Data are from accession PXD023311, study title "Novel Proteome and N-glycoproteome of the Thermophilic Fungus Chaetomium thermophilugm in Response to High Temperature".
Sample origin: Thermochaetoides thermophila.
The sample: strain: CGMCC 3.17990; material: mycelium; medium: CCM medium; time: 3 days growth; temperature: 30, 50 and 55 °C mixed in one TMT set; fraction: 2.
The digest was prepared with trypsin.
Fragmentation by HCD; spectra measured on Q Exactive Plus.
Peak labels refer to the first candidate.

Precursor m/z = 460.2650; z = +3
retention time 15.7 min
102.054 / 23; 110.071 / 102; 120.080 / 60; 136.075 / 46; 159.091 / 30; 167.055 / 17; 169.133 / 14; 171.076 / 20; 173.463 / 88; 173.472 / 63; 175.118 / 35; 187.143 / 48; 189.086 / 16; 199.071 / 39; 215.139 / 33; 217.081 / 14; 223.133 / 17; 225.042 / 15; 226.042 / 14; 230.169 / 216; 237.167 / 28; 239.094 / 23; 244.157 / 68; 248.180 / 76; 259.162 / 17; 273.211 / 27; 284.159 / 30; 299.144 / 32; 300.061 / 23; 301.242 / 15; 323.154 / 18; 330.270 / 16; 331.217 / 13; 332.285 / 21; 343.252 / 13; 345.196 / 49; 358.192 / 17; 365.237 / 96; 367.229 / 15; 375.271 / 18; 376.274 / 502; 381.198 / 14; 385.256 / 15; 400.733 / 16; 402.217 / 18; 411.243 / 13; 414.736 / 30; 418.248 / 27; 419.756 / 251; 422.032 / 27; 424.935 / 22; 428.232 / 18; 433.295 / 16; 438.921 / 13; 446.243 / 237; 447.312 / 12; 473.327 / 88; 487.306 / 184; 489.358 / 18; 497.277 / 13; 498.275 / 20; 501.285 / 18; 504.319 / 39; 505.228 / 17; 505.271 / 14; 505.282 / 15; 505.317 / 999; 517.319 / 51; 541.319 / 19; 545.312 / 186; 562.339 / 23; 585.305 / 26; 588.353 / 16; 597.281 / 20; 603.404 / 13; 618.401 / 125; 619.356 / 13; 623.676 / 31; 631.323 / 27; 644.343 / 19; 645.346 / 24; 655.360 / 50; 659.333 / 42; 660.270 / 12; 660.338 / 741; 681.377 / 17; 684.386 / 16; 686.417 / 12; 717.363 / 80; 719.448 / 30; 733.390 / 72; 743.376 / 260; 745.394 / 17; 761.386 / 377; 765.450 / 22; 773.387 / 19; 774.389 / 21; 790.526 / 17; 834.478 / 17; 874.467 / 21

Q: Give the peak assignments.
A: 376.274 = y1 +K[TMT6plex], 505.317 = y2 +E, 618.401 = y3 +I, 719.448 = y4 +T, 834.478 = y5 +D, 345.196 = b1 +[TMT6plex]-D, 446.243 = b2 +T, 545.312 = b3 +V, 660.338 = b4 +D, 761.386 = b5 +T, 874.467 = b6 +I, 487.306 = y2-18, 244.157 = y2-18^2, 428.232 = b2-18, 743.376 = b5-18, 418.248 = a2, 517.319 = a3, 733.390 = a5, 187.143 = internal TI-28, 189.086 = internal DT-28, 199.071 = internal DT-18, 215.139 = internal TI, 217.081 = internal DT, 102.054 = immonium E, 230.169 = tag ion

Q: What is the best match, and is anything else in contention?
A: [TMT6plex]-DTVDTIEK[TMT6plex], probability 99%

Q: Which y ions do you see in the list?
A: y1, y2, y3, y4 and y5.